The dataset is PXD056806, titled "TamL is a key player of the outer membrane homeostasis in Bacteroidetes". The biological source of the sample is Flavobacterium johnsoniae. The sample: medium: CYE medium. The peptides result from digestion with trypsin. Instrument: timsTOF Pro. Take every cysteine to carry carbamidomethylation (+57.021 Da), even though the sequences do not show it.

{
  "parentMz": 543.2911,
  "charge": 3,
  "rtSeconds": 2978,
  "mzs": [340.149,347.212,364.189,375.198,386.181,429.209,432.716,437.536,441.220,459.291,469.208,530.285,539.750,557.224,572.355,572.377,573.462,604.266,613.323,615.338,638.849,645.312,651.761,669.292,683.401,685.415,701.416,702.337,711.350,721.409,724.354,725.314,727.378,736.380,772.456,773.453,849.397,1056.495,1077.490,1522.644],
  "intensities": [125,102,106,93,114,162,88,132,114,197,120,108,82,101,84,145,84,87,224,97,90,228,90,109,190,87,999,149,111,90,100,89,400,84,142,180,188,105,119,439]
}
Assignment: DANKALNEAEIIAQK
Probability correct: 99%
Modifications: none; Precursor mass error: -3.8 ppm; Share of listed intensity explained: 43%; Backbone bonds with an ion: 8 of 14; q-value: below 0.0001; From protein: Chaperone protein ClpB (clpB, A0A1J7CHJ3); Organism: Flavobacterium johnsoniae
Marked peaks:
  364.189 b7++
  429.209 b4+
  459.291 y4+
  572.377 y5+
  613.323 b6+
  683.401 y6-H2O+
  701.416 y6+
  721.409 y13++
  727.378 b7+
  772.456 y7+
  1056.495 b10+